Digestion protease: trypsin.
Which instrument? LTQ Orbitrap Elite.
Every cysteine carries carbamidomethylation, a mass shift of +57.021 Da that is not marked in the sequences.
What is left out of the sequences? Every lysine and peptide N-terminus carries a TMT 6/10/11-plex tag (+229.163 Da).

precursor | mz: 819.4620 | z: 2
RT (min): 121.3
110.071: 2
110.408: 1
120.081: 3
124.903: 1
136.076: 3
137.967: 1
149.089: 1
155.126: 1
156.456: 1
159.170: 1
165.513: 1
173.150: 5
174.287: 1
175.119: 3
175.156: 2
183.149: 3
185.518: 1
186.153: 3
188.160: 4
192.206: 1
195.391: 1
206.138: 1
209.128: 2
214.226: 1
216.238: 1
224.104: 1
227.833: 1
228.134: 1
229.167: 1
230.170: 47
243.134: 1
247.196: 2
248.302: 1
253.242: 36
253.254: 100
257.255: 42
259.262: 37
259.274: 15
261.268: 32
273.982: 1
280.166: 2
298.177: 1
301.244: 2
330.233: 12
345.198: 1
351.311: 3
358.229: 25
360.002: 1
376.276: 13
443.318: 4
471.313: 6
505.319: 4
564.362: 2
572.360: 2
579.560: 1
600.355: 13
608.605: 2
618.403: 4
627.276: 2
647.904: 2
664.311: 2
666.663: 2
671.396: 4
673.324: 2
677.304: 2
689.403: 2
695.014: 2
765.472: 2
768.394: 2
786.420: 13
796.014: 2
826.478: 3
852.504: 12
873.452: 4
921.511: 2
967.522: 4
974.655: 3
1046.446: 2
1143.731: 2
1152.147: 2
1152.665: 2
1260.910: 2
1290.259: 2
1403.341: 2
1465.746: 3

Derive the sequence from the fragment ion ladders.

The 2+ precursor ion, m/z 819.4620, has neutral mass 1636.909 Da.

y series, read from the C-terminus, beginning at water plus a proton (19.018):
y1 376.276: +357.258 = K(+229.16)
y2 505.319: +129.043 = E
y3 618.403: +113.084 = L/I
y4 765.472: +147.069 = F
y5 852.504: +87.032 = S
y6 967.522: +115.018 = tentatively D
Last y ion to MH+: 670.39 = an unassigned stretch

Series: b; read from: N-terminus; start: a proton (1.007):
b1 358.229: +357.222 = Q with the terminal +229.16
b2 471.313: +113.084 = L/I
b3 600.355: +129.042 = E
b4 671.396: +71.041 = A
b5 786.420: +115.024 = tentatively D
b6 873.452: +87.032 = S

The steps fix QLEA[115.024 Da]SFLEK, where a mass stands for residues that they leave open. L is written for L/I.

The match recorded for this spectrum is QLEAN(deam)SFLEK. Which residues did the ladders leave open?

115.024: N(deam), 115.027 by calculation
Whole peptide: calculated 1636.908 Da, measured 1636.909.

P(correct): 99%
Interpreted peaks: 120.081 is Imm-F | 230.170 is cleaved tag | 330.233 is a1 | 358.229 is b1 | 376.276 is y1 | 443.318 is a2 | 471.313 is b2 | 505.319 is y2 | 572.360 is a3 | 600.355 is b3 | 618.403 is y3 | 671.396 is b4 | 765.472 is y4 | 786.420 is b5 | 852.504 is y5 | 873.452 is b6 | 967.522 is y6